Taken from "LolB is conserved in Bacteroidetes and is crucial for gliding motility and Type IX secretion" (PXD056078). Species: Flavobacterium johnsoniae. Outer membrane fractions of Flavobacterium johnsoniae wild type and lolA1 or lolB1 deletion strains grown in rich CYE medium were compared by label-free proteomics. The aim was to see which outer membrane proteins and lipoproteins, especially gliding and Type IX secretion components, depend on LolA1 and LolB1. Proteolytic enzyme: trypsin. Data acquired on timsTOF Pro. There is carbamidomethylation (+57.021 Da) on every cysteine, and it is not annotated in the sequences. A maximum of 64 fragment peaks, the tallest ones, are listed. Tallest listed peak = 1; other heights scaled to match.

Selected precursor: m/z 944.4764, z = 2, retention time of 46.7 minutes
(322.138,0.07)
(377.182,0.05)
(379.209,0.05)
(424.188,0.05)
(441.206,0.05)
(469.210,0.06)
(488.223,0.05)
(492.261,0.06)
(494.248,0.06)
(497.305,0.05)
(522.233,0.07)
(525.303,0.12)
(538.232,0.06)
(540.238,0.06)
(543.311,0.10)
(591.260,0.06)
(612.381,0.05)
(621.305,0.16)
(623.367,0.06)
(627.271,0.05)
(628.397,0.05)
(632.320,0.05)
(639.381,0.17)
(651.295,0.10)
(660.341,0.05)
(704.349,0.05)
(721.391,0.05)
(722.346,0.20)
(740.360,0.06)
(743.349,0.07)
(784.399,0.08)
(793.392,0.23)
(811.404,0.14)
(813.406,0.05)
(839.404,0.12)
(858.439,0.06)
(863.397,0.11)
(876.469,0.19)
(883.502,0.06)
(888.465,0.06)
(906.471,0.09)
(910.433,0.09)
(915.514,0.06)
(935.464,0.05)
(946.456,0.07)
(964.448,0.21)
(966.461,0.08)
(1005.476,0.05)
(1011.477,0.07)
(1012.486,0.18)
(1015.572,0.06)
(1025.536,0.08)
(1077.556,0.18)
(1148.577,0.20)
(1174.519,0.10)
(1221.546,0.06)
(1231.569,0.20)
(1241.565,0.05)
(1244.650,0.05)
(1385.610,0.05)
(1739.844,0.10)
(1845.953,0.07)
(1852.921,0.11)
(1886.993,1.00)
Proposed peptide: SSFFASIALTNQEGM[+15.9949]LR
Confidence: 99%
Calculated monoisotopic mass: 1886.9196 Da; Explained intensity: 34%; Observed mass: 1886.938 Da; Order not shown by the fragments: S1-F3, N11-Q12, G14-R17
Labelled peaks: 793.392 (b8-H2O) | 964.448 (y8) | 1148.577 (y10) | 722.346 (b7-H2O) | 1077.556 (y9) | 621.305 (y5) | 811.404 (b8) | 863.397 (y7) | 906.471 (b9-H2O) | 1025.536 (b10) | 322.138 (b3) | 522.233 (b5-H2O) | 946.456 (y8-H2O) | 469.210 (b4) | 740.360 (b7) | 540.238 (b5) | 492.261 (y4) | 1244.650 (y11-NH3) | 935.464 (p-H2O(2+)) | 627.271 (b6)
Looks chimeric with: LNTLTLGYTAPEMFTSK (2+, m/z 943.99): 543.311 (b5) | 839.404 (y7) | 910.433 (y8) | 1011.477 (y9) | 1231.569 (y11)